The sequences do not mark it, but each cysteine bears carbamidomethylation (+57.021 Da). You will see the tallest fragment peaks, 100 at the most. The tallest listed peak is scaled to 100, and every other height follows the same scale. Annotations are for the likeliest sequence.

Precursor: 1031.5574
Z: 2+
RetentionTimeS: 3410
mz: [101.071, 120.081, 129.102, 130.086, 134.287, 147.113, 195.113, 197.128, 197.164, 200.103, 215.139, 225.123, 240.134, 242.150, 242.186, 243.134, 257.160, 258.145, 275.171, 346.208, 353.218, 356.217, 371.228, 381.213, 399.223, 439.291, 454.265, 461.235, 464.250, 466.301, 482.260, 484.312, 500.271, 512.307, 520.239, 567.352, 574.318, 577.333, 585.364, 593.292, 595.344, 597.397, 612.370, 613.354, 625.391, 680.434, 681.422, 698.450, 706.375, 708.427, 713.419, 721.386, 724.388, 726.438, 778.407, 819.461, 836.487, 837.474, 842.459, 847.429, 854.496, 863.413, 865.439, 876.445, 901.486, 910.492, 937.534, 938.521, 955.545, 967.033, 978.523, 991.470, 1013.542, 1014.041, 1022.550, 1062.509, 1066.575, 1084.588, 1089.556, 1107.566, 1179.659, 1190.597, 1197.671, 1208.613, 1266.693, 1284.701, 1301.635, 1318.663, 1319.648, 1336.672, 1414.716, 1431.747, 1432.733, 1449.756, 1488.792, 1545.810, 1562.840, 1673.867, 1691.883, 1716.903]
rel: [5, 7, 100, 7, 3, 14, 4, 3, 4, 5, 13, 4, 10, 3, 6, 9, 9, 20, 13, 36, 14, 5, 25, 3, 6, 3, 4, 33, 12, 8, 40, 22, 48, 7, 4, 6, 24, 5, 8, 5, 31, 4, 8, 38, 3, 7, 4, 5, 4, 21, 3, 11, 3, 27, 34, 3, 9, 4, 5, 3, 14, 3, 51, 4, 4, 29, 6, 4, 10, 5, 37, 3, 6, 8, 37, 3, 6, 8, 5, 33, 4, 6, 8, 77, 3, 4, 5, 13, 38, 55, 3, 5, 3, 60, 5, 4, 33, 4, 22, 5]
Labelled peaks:
- 147.113: y1+
- 275.171: y2+
- 346.208: y3+
- 461.235: y4+
- 574.318: y5+
- 721.386: y6+
- 778.407: y7+
- 865.439: y8+
- 978.523: y9+
- 1107.566: y10+
- 1208.613: y11+
- 1336.672: y12+
- 1449.756: y13+
- 1562.840: y14+
- 1691.883: y15+
- 910.492: y16++
- 967.033: y17++
- 243.134: b2+
- 371.228: b3+
- 500.271: b4+
- 613.354: b5+
- 726.438: b6+
- 854.496: b7+
- 955.545: b8+
- 1084.588: b9+
- 1197.671: b10+
- 1284.701: b11+
- 1488.792: b13+
- 1716.903: b15+
- 129.102: y1-H2O+
- 130.086: y1-NH3+
- 257.160: y2-H2O+
- 258.145: y2-NH3+
- 847.429: y8-H2O+
- 1089.556: y10-H2O+
- 1190.597: y11-H2O+
- 1318.663: y12-H2O+
- 1319.648: y12-NH3+
- 1431.747: y13-H2O+
- 1432.733: y13-NH3+
- 1545.810: y14-NH3+
- 1673.867: y15-H2O+
- 901.486: y16-H2O++
- 225.123: b2-H2O+
- 353.218: b3-H2O+
- 482.260: b4-H2O+
- 595.344: b5-H2O+
- 708.427: b6-H2O+
- 836.487: b7-H2O+
- 837.474: b7-NH3+
- 937.534: b8-H2O+
- 938.521: b8-NH3+
- 1066.575: b9-H2O+
- 1179.659: b10-H2O+
- 1266.693: b11-H2O+
- 215.139: a2+
- 585.364: a5+
- 1022.550: parent-H2O++
- 200.103: int. AQ
- 242.150: int. LQ
- 242.186: int. LK
- 356.217: int. ELL
- 484.312: int. LKEL
- 101.071: imm(Q)
- 120.081: imm(F)
Peptide call: ELKELLQTELSGFLDAQK (0.99)
Chemical formula: C92H152N22O31 | Calculated mass: 2061.0994 Da | Matched intensity: 88% | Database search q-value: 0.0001 | Protein: Protein S100-A1 (S100A1, P23297)

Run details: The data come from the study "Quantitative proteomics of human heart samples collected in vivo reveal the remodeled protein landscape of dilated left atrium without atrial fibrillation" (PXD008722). The sample derives from Homo sapiens. The proteins had been digested by trypsin. The spectra come from Q Exactive, and fragmentation was by HCD.